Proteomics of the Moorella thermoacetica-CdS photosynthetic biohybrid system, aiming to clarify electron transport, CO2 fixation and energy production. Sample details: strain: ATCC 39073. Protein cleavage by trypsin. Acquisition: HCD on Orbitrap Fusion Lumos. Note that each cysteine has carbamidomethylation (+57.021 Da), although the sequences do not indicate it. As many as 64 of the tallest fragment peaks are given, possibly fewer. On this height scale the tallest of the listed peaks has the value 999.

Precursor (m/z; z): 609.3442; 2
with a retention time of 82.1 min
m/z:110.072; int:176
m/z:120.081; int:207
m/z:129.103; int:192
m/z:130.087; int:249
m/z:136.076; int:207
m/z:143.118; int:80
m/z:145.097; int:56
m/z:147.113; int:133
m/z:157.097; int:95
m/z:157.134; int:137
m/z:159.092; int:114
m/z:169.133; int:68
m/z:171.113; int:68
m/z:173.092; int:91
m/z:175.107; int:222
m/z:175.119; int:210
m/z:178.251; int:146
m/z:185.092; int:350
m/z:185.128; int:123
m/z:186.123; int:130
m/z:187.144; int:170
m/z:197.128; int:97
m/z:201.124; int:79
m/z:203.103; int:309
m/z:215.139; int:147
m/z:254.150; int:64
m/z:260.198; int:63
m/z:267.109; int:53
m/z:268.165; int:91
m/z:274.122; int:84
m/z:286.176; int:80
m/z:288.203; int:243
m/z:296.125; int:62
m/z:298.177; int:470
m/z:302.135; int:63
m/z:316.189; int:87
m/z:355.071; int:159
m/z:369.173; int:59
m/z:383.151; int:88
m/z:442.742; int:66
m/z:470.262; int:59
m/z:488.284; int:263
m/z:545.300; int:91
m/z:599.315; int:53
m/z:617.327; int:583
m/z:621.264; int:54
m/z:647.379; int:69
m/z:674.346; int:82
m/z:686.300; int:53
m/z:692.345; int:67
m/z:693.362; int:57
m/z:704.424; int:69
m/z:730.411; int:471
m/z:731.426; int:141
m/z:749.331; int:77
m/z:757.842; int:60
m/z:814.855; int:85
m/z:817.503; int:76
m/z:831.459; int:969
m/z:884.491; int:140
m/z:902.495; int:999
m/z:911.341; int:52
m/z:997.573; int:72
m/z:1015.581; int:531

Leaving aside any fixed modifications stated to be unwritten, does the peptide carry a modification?
No, none.

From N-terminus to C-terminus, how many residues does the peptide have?
Number of residues: 11.

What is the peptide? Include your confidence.
#1 TTLATIEAELR (confidence 90%)

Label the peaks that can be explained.
902.495 is y8, 831.459 is y7, 617.327 is y5, 1015.581 is y9, 298.177 is b3-H2O, 185.092 is b2-H2O, 203.103 is b2, 488.284 is y4, 288.203 is y2, 175.107 is a2, 175.119 is y1, 187.144 is internal-TL-CO, 215.139 is internal-TL, 884.491 is y8-H2O, 157.134 is internal-LA-CO, 185.128 is internal-LA, 197.128 is internal-TL-H2O, 268.165 is internal-TLA-H2O, 173.092 is internal-AT, 316.189 is b3, 286.176 is internal-TLA, 997.573 is y9-H2O, 442.742 is y8-H2O++, 470.262 is b5-H2O, 145.097 is internal-AT-CO, 599.315 is y5-H2O

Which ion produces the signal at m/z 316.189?
The ion b3 accounts for m/z 316.189: the first 3 residues (TTL), charge 1+.

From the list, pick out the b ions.
b2 and b3.